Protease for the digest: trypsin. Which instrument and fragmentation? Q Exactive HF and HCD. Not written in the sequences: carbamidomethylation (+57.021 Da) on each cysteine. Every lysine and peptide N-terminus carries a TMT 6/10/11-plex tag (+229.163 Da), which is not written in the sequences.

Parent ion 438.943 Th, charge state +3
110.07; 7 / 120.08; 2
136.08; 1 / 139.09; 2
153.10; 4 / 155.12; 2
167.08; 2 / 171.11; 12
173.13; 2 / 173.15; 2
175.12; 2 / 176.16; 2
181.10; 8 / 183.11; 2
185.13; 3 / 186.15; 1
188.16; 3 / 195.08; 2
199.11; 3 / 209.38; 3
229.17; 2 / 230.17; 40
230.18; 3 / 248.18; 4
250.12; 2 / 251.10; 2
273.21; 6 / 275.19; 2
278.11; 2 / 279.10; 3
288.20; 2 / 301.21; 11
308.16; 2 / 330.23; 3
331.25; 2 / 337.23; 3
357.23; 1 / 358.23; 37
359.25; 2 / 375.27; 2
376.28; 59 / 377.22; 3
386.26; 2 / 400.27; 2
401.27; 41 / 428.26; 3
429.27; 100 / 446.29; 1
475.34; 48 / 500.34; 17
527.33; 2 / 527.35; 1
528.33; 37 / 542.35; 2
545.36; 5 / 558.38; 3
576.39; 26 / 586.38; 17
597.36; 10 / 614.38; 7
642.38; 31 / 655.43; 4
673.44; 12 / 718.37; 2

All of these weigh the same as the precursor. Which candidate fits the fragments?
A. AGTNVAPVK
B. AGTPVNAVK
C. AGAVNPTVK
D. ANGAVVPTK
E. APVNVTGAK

Answer C: AGAVNPTVK.

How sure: very strong, 99%
Assigned peaks: internal-AV = 171.11; internal-PT-H2O = 181.10; internal-PT = 199.11; cleaved tag = 230.17; a1 = 273.21; b1 = 301.21; a2 = 330.23; y4(2+) = 337.23; b2 = 358.23; y1-NH3 = 359.25; y1 = 376.28; a3 = 401.27; b3 = 429.27; y2 = 475.34; a4 = 500.34; b4 = 528.33; y3-H2O = 558.38; y3 = 576.39; a5 = 614.38; b5 = 642.38; y4-H2O = 655.43; y4 = 673.44